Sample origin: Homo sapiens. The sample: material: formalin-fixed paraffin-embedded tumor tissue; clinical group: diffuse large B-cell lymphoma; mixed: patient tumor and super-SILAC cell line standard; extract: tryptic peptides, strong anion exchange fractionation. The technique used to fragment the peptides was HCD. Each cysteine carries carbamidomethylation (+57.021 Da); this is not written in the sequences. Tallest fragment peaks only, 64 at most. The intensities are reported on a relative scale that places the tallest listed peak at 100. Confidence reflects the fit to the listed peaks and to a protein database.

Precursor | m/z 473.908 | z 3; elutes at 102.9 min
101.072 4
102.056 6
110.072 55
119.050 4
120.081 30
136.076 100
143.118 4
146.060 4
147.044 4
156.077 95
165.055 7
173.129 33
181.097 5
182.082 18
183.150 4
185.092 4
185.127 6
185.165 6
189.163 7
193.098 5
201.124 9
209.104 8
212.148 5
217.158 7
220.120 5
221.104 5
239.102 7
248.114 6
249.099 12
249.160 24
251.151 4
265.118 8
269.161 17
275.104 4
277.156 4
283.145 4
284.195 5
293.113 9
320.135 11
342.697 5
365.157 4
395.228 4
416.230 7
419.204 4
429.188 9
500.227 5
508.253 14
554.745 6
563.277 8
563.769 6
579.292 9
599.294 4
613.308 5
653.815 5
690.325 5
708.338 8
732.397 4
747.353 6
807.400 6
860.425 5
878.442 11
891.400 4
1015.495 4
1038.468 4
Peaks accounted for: Imm-Q at 101.07, Imm-E at 102.06, Imm-H at 110.07, Imm-F at 120.08, Imm-Y at 136.08, y1 at 156.08, internal HA at 209.10, a2 at 249.16, y2-H2O at 251.15, internal EY-CO at 265.12, y2 at 269.16, internal EY-H2O at 275.10, b2 at 277.16, internal EY at 293.11, y3 at 416.23, internal YQH at 429.19, internal YQHA at 500.23, y8²⁺ at 508.25, y9-H2O²⁺ at 563.28, y9-NH3²⁺ at 563.77, y4 at 579.29, b5 at 613.31, y10²⁺ at 653.82, y5-H2O at 690.33, y5 at 708.34, y6 at 807.40, y7-H2O at 860.43, y7 at 878.44, y8 at 1015.50
Proposed peptide: LYQHAVEYFLH
Probability: 99%
Next best: none found
Theoretical neutral mass: 1418.6983 Da
Share of listed intensity explained: 67%
Bond coverage: 10 of 10
Source protein: Vacuolar protein sorting-associated protein 4A (VPS4A, Q9UN37)
Protein positions: 31-41
Taxon: Homo sapiens
Order taken from the database: none